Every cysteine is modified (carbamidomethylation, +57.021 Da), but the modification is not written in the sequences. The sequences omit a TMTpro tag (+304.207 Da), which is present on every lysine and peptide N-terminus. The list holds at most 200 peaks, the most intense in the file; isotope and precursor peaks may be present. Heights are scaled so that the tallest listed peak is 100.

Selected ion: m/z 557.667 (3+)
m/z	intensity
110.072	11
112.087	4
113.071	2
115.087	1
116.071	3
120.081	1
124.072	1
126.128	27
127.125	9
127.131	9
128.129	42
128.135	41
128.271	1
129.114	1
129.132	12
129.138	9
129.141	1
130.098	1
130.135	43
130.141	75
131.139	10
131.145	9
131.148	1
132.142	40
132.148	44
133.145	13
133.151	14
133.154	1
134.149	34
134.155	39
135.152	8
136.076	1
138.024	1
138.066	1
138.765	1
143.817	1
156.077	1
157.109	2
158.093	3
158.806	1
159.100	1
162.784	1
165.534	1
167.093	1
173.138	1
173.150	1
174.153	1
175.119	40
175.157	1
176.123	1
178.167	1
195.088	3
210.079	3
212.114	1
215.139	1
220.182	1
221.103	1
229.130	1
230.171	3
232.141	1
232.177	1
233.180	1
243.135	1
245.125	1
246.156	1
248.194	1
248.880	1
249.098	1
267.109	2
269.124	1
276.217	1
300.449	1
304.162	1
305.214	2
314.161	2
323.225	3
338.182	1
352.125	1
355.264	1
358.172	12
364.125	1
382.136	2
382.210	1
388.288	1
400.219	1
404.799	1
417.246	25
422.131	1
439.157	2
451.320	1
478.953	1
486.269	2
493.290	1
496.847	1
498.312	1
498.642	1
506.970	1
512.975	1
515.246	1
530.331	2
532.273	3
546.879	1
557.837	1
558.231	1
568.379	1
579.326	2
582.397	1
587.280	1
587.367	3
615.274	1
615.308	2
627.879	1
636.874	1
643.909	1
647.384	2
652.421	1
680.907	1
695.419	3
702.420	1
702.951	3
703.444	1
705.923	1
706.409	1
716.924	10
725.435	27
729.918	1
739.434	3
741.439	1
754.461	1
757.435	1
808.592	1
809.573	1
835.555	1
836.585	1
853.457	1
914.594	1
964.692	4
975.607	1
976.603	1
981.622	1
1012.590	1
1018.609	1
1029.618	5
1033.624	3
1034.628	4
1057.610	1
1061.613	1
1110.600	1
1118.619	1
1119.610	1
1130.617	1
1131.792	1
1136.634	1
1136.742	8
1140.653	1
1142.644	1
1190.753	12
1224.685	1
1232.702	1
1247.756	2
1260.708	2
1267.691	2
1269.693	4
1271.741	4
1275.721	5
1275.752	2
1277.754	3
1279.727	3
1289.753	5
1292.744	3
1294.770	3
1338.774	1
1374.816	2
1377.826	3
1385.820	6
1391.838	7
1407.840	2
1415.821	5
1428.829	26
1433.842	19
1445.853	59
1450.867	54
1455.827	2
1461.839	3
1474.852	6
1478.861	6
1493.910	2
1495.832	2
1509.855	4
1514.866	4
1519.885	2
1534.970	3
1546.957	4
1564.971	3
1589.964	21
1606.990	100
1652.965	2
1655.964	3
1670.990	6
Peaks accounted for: 175.12 y(1) +R; 304.16 y(2) +E; 417.25 y(3) +L; 532.27 y(4) +D; 836.59 b(2) +KV; 496.85 b(3)(2+) +R; 627.88 b(5)(2+) +M(ox)D; 157.11 y(1)-18; 158.09 y(1)-17; 400.22 y(3)-17; 515.25 y(4)-17; 615.31 y(5)-64; 1190.75 b(5)-64; 1478.86 b(7)-18; 808.59 a(2); 964.69 a(3); 1670.99 p; 112.09 Imm-R-17; 129.11 Imm-R; 305.21 cleaved tag; 126.13 tag reporter; 127.13 tag reporter; 127.13 tag reporter; 128.13 tag reporter; 128.14 tag reporter; 129.13 tag reporter; 129.14 tag reporter; 129.14 tag reporter; 130.14 tag reporter; 130.14 tag reporter; 131.14 tag reporter; 131.15 tag reporter; 131.15 tag reporter; 132.14 tag reporter; 132.15 tag reporter; 133.15 tag reporter; 133.15 tag reporter; 133.15 tag reporter; 134.15 tag reporter; 134.16 tag reporter; 135.15 tag reporter; 176.12 y(1) iso1
Candidate: KVRM(ox)DLER, highly likely, 90%
Modified residues: oxidation on M4
Chemical formula: C59[13C]14H129N17[15N]4O20S
Bonds covered: 6 of 7
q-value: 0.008
Observed mass: 1669.979 Da

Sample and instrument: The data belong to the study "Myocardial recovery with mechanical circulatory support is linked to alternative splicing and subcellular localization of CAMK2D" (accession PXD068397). Material from Homo sapiens was analysed. Digestion was done with trypsin. Acquisition instrument: Q Exactive HF-X. The software merged each recognised isotope cluster into one peak at charge 1.